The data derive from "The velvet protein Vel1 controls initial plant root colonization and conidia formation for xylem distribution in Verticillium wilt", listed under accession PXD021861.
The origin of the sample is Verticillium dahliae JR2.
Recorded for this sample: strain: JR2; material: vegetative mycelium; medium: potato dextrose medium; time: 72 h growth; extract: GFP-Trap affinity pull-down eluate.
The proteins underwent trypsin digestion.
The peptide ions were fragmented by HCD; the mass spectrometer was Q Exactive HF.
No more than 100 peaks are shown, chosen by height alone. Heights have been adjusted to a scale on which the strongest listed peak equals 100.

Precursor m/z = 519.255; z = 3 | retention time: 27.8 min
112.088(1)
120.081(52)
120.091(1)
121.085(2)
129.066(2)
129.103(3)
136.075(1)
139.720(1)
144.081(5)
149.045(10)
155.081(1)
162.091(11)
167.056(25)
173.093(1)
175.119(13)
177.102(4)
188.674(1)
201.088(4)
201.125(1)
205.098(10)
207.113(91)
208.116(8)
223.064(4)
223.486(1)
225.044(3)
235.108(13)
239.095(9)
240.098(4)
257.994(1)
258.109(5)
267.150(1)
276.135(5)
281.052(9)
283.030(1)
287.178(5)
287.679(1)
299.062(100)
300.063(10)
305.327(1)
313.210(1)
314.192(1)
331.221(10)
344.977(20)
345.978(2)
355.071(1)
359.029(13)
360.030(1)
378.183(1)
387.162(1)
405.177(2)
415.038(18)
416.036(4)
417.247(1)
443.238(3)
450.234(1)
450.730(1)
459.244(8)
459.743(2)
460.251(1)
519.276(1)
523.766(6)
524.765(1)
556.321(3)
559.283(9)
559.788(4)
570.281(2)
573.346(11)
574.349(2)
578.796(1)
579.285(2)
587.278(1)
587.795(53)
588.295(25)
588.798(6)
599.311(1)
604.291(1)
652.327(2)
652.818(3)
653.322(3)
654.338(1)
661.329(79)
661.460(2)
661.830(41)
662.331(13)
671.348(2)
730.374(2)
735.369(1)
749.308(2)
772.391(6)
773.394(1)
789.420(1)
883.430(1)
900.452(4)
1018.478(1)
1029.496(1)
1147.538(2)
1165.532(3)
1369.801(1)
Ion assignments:
| m/z | ion |
|---|---|
| 175.12 | y1 +R |
| 331.22 | y2 +R |
| 573.35 | y4 +IE |
| 287.18 | y4^2+ |
| 789.42 | y6 +TD |
| 459.24 | y7^2+ +Q |
| 523.77 | y8^2+ +E |
| 559.28 | y9^2+ +A |
| 587.80 | y10^2+ +G |
| 661.33 | y11^2+ +F |
| 235.11 | b2 +SF |
| 313.21 | y2-H2O |
| 314.19 | y2-NH3 |
| 443.24 | y3-NH3 |
| 556.32 | y4-NH3 |
| 671.35 | y5-NH3 |
| 772.39 | y6-NH3 |
| 900.45 | y7-NH3 |
| 450.23 | y7-H2O^2+ |
| 450.73 | y7-NH3^2+ |
| 1029.50 | y8-NH3 |
| 579.29 | y10-NH3^2+ |
| 652.33 | y11-H2O^2+ |
| 652.82 | y11-NH3^2+ |
| 207.11 | a2 |
| 129.07 | internal-GA |
| 173.09 | internal-AE-CO |
| 177.10 | internal-FG-CO |
| 201.09 | internal-AE |
| 205.10 | internal-FG |
| 240.10 | internal-EQ-H2O |
| 258.11 | internal-EQ |
| 276.14 | internal-FGA |
| 405.18 | internal-FGAE |
| 112.09 | imm R-NH3 |
| 120.08 | imm F |
| 121.09 | imm F 13C |
| 208.12 | a2 13C |
| 287.68 | y4^2+ 13C |
| 459.74 | y7^2+ 13C |
| 559.79 | y9^2+ 13C |
| 574.35 | y4 13C |
| 588.30 | y10^2+ 13C |
| 588.80 | y10^2+ 13C2 |
| 653.32 | y11-NH3^2+ 13C |
| 661.83 | y11^2+ 13C |
| 662.33 | y11^2+ 13C2 |
| 773.39 | y6-NH3 13C |
Best candidate: SFFGAEQTDIERR [0.99]
Modified residues: none
Calculated mass: 1554.7427 Da
Matched intensity: 65%
Bonds covered: 9 of 12
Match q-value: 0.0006
From protein: Aldo-keto reductase ausK (BJF96_g7746, A0A2J8ES32)
Protein positions: 261-273
Species: Verticillium dahliae
Precursor neutral mass: 1554.743 Da
Order taken from the database: S1-F2, T8-D9, I10-E11